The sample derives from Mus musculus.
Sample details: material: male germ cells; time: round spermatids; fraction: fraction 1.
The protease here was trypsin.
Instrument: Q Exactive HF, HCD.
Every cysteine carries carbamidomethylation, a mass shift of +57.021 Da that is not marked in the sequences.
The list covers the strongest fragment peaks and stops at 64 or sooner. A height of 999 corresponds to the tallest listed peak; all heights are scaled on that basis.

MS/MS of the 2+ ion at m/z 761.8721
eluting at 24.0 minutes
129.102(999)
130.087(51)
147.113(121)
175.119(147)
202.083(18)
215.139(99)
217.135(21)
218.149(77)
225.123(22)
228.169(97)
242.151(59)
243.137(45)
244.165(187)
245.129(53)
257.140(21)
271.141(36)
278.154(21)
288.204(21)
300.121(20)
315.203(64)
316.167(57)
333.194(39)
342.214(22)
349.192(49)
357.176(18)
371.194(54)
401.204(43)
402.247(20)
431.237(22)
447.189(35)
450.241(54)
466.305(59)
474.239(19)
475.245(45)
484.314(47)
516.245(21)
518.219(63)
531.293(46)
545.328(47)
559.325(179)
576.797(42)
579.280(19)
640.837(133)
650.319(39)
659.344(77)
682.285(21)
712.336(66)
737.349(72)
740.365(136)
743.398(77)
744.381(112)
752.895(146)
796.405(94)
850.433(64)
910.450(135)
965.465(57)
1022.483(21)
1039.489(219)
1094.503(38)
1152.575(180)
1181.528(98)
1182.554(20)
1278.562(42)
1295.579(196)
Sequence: VKNSEDLSAETMAK
Confidence in the match: confident, 99%
Other candidates: none found
Calculated mass: 1521.7345 Da; Precursor error: -3.2 ppm; Organism: Mus musculus; Observed mass: 1521.730 Da; Order taken from the database: none
Identified fragments:
ion	m/z
y1 +K	147.113
y2 +A	218.149
y3 +M	349.192
y4 +T	450.241
y5 +E	579.280
y6 +A	650.319
y7 +S	737.349
y8 +L	850.433
y9 +D	965.465
y10 +E	1094.503
y11 +S	1181.528
y12 +N	1295.579
y13++ +K	712.336
b2 +VK	228.169
b3 +N	342.214
y1-H2O	129.102
y1-NH3	130.087
y12-NH3	1278.562
int LSAE	401.204
Looks chimeric with: ELKLENHQENLR (2+), giving y1 175.119, y2 288.204, y3 402.247, b4 484.314, y5 659.344, y6 796.405, y7 910.450, y8 1039.489, y9 1152.575